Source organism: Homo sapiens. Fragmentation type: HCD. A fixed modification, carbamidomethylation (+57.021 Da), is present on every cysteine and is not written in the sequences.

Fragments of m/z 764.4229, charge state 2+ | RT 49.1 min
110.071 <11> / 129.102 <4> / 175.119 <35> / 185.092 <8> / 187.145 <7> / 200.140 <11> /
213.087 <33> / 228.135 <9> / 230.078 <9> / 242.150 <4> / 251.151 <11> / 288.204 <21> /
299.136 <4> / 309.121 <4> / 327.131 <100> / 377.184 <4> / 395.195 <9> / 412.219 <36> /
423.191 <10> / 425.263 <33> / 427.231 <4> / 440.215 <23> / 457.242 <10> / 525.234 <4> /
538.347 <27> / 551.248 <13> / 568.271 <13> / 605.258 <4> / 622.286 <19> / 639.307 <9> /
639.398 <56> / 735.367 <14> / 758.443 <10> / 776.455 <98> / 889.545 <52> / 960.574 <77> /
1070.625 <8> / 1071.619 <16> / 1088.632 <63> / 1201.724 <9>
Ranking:
1) PDNLQALHTLHLR, probability 0.99
Mods: none; Theoretical neutral mass: 1526.8318 Da; Order not shown by the fragments: P1-D2
Peak identities: immonium H (110.071), y1 (175.119), a2 (185.092), NL-CO internal (200.140), b2 (213.087), NL internal (228.135), DN internal (230.078), LQ internal (242.150), LH internal (251.151), y2 (288.204), a3 (299.136), b3-H2O (309.121), b3 (327.131), a4 (412.219), b4-NH3 (423.191), y3 (425.263), NLQA internal (427.231), b4 (440.215), y4 (538.347), b5-NH3 (551.248), b5 (568.271), b6-NH3 (622.286), b6 (639.307), y5 (639.398), b7-NH3 (735.367), y6-H2O (758.443), y6 (776.455), y7 (889.545), y8 (960.574), y9-H2O (1070.625), y9 (1088.632), y10 (1201.724)